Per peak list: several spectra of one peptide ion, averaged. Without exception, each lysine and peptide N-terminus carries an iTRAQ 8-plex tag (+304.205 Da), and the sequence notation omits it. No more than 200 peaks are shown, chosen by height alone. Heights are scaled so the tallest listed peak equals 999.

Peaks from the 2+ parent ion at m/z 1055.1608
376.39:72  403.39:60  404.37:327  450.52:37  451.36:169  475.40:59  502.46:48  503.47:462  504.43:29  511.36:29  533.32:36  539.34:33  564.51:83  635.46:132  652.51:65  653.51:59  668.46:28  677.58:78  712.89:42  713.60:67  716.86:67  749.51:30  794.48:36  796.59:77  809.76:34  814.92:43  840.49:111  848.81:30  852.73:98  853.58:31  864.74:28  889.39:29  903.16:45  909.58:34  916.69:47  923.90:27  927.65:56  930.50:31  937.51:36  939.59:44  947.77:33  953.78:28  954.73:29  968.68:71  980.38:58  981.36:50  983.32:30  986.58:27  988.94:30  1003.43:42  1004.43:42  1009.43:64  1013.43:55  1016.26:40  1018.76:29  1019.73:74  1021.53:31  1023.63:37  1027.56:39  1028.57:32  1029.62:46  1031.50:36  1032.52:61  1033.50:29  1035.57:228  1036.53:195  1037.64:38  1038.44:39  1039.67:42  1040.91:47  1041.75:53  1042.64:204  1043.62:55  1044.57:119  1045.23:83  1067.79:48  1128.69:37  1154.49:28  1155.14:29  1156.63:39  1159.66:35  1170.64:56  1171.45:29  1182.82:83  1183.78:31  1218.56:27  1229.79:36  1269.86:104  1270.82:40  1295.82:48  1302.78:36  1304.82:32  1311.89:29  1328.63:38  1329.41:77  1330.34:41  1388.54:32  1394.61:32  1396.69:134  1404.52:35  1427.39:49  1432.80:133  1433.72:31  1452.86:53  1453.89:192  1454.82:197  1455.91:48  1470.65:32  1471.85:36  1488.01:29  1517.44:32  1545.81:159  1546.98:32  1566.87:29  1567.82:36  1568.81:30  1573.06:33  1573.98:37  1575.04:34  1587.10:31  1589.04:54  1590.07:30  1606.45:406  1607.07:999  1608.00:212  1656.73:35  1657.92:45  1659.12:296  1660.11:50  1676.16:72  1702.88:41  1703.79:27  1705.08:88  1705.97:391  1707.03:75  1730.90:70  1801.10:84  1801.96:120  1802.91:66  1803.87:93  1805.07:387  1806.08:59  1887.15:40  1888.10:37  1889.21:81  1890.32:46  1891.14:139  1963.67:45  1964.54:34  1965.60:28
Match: VVPITLDQVYLLK (99%)
Modifications: only the fixed ones | Monoisotopic mass: 2108.3070 Da | Intensity explained: 43% | Bond coverage: 11 of 12 | Taxon: Arabidopsis thaliana | Order taken from the database: P3-I4
Ion assignments:
a1: 376.39
b1: 404.37
y1: 451.36
a2: 475.40
b2: 503.47
b2 13C: 504.43
y2: 564.51
y3: 677.58
b4: 713.60
b5-H2O: 796.59
y4: 840.49
b6-H2O: 909.58
b6: 927.65
y5: 939.59
b7: 1042.64
b7 13C: 1043.62
y6: 1067.79
b8: 1170.64
b8 13C: 1171.45
y7: 1182.82
y7 13C: 1183.78
b9: 1269.86
b9 13C: 1270.82
y8: 1295.82
y9: 1396.69
b10: 1432.80
b10 13C: 1433.72
b11: 1545.81
b11 13C: 1546.98
y11-H2O: 1589.04
y11: 1607.07
y11 13C: 1608.00
b12: 1659.12
b12 13C: 1660.11
y12: 1705.97
y12 13C: 1707.03

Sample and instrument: This one is from Arabidopsis thaliana. The data were collected using CID fragmentation. Fragment m/z values are accurate only to about 0.5.